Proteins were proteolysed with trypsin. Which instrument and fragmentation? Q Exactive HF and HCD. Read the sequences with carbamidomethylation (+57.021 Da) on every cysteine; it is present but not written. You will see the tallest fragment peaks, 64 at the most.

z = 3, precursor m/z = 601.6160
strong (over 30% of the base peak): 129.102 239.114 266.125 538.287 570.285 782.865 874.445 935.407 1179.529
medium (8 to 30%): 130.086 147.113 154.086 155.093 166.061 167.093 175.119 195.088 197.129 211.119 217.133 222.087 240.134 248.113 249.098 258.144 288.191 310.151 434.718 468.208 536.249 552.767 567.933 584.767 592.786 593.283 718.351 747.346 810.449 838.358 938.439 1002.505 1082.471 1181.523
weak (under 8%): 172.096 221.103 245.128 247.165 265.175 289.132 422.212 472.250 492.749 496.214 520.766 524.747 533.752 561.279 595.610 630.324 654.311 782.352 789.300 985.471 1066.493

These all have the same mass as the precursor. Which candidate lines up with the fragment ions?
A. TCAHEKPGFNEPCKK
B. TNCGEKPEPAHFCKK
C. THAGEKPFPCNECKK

C fits best. Count of matched b and y ions: 1 for A, 1 for B and 13 for C.

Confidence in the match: almost certain
Fragment annotation: y1 147.11, y6 838.36, y7 935.41, y7++ 468.21, y8 1082.47, y9 1179.53, y10++ 654.31, y12++ 747.35, y13++ 782.87, y14+++ 567.93, b2 239.11, b3 310.15, b5 496.21, b8++ 434.72, y1-H2O 129.10, y1-NH3 130.09, b2-H2O 221.10, a2 211.12, prec-H2O+++ 595.61, int(HAG) 266.13, int(PCNECK) 789.30